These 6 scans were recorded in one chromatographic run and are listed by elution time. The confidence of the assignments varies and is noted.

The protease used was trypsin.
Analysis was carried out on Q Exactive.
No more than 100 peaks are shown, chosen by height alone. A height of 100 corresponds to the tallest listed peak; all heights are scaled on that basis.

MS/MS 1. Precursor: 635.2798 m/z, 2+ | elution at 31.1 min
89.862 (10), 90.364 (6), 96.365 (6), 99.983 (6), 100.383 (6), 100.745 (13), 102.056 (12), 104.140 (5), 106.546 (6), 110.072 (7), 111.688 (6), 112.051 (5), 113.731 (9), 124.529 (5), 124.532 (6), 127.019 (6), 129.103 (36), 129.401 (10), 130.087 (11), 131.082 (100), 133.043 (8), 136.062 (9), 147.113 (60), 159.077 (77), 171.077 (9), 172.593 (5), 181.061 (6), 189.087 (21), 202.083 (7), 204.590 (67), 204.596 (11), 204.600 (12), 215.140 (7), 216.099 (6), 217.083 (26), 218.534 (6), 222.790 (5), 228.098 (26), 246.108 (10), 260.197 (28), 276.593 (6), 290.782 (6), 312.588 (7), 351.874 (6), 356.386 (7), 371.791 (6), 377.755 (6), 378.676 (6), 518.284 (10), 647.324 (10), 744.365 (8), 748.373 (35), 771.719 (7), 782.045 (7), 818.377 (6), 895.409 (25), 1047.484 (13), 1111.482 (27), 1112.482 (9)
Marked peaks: none made
Assignment: unassigned

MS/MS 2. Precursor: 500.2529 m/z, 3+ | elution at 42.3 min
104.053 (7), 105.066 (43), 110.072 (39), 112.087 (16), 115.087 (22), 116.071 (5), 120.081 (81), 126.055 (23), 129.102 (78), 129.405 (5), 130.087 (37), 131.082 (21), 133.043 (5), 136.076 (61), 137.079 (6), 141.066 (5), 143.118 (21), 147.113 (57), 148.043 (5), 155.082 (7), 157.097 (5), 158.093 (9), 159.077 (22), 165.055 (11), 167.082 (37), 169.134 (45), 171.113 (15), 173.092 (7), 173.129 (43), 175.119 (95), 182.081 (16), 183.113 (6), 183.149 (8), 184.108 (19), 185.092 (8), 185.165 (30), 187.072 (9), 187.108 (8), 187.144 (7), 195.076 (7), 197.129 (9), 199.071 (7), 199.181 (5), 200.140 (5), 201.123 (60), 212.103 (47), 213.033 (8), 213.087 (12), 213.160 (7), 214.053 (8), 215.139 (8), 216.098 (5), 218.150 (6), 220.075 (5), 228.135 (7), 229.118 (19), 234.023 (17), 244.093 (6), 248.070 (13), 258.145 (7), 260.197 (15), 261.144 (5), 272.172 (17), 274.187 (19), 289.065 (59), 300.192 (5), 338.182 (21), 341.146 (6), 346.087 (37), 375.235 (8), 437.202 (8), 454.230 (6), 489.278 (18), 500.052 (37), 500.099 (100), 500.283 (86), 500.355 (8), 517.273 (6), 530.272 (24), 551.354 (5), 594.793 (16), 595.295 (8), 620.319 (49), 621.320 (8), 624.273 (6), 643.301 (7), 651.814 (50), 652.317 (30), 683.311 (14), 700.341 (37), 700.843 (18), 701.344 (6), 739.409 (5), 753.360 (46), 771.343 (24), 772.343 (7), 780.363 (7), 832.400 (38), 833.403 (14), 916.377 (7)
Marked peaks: 175.12 = y1, 375.24 = y3, 489.28 = y4, 620.32 = y5, 832.40 = y7, 530.27 = y9 2+, 594.79 = y10 2+, 651.81 = y11 2+, 700.34 = y12 2+, 197.13 = b2, 158.09 = y1-NH3, 643.30 = y11-NH3 2+, 169.13 = a2, 341.15 = int(PNE), 104.05 = immonium M, 112.09 = immonium R-NH3, 595.30 = y10 2+ isotope, 621.32 = y5 isotope, 652.32 = y11 2+ isotope, 700.84 = y12 2+ isotope, 701.34 = y12 2+ 2nd isotope, 833.40 = y7 isotope
Assignment: VPNEARPDMNSLR
Confidence: 0.99
Chemical formula: C61H103N21O21S | Bond coverage: 9 of 12 | Residues the ladder does not order: A5-R6, P7-D8, S11-L12

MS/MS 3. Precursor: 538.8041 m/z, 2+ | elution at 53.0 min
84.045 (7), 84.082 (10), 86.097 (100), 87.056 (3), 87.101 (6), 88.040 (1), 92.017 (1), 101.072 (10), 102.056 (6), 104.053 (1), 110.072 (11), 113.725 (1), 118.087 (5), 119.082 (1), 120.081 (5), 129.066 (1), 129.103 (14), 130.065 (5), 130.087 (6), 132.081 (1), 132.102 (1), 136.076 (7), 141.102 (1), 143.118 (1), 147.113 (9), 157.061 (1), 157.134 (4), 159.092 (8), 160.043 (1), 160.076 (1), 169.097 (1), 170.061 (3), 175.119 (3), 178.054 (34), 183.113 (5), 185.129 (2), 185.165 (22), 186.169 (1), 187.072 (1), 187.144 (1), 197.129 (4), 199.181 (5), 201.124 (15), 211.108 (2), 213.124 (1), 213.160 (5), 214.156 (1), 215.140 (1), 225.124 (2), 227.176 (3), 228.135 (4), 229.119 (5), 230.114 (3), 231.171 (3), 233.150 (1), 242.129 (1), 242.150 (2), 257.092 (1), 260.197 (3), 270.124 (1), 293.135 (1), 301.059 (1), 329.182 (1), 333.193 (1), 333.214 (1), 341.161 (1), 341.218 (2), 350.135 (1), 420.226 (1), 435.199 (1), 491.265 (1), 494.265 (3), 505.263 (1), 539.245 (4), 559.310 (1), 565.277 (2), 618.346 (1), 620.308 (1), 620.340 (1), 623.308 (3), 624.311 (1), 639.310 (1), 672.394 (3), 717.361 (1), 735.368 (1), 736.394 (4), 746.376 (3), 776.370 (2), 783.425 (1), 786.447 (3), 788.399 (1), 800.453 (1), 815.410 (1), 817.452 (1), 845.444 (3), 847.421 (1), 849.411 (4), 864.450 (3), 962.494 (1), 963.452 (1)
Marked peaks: 147.11 = y1, 260.20 = y2, 494.27 = y4, 623.31 = y5, 736.39 = y6, 864.45 = y7, 213.16 = b2, 341.22 = b3, 129.10 = y1-H2O, 130.09 = y1-NH3, 559.31 = y5-CH4SO, 672.39 = y6-CH4SO, 800.45 = y7-CH4SO, 847.42 = y7-NH3, 185.17 = a2, 84.05 = immonium E-H2O, 84.08 = immonium K-NH3, 86.10 = immonium L/I, 101.07 = immonium Q, 102.06 = immonium E, 104.05 = immonium M, 87.10 = immonium L/I isotope, 186.17 = a2 isotope, 624.31 = y5 isotope
Assignment: VIQLESM(ox)IK
Confidence: 0.75
Apparently also in the isolation window: LNNDLSSWK, charge 2, m/z 538.77; its peaks: 228.14 = b2, 333.19 = y2, 420.23 = y3, 620.34 = y5, 735.37 = y6, 849.41 = y7, 963.45 = y8

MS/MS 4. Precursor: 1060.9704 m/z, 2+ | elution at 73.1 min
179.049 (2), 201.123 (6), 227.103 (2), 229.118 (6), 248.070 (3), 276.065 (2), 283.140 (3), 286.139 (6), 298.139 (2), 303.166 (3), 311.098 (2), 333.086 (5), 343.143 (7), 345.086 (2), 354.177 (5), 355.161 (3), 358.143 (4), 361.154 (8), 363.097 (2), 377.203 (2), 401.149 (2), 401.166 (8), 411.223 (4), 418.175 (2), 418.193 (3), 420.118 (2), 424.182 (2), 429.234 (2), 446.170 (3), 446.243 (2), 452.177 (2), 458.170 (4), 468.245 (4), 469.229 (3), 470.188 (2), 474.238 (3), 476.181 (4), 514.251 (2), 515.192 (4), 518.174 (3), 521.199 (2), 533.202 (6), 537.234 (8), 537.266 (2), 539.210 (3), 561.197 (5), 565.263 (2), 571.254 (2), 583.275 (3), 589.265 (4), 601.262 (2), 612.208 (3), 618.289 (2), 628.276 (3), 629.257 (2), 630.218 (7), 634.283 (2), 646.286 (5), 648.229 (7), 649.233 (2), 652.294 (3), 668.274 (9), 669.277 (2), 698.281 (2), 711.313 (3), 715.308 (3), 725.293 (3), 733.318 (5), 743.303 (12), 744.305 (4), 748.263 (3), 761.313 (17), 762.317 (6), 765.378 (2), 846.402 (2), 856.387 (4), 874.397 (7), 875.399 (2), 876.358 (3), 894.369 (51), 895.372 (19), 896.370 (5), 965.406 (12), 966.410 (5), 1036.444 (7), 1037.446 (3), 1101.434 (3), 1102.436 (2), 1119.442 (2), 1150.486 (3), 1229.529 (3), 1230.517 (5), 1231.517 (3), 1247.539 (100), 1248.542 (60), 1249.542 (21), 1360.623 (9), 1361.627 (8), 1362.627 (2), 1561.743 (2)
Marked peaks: none made
Assignment: no confident match

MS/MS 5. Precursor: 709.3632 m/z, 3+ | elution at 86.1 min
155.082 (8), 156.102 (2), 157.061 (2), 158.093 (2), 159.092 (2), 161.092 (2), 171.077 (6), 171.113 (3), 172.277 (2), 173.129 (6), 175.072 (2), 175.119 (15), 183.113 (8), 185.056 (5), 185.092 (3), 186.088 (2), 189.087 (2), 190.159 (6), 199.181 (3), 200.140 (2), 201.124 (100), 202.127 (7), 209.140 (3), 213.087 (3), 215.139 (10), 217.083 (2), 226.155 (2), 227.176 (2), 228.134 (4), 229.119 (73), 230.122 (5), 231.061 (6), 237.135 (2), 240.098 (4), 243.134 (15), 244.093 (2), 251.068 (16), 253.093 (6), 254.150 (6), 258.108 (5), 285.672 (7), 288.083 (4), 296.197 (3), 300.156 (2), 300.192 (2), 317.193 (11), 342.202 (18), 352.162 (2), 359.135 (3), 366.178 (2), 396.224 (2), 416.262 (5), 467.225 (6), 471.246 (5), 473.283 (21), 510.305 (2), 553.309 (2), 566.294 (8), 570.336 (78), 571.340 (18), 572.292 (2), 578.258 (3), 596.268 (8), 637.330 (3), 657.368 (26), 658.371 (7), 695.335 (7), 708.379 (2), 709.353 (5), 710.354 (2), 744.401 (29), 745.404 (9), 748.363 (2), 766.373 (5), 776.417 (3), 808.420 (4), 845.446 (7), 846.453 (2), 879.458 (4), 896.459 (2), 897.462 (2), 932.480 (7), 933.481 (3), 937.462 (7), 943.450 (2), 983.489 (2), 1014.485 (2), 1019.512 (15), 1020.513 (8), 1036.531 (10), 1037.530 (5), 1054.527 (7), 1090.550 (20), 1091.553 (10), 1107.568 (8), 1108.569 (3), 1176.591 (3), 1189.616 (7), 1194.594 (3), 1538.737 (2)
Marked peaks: none made
Assignment: no reliable match

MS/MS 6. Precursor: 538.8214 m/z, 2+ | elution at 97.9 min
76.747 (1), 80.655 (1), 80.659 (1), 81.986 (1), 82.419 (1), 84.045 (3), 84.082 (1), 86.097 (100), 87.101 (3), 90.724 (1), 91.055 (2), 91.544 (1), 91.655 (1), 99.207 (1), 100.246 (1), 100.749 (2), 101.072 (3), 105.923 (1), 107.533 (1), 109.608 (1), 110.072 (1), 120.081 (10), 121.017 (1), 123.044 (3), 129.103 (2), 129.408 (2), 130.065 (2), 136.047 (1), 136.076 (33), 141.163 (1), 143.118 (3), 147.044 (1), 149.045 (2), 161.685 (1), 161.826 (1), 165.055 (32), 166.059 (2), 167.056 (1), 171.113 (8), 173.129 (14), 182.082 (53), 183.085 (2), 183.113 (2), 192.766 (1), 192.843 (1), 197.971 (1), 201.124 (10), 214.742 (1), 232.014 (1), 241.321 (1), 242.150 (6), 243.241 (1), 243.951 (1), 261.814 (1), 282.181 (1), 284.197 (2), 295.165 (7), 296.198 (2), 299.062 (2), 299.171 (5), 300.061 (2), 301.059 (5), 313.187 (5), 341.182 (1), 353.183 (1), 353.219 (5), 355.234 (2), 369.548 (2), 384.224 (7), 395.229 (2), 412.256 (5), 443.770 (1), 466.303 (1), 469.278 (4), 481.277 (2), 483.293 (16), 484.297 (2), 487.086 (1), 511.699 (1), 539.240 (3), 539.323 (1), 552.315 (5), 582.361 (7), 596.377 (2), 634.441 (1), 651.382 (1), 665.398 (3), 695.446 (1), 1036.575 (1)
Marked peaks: none made
Assignment: no peptide assigned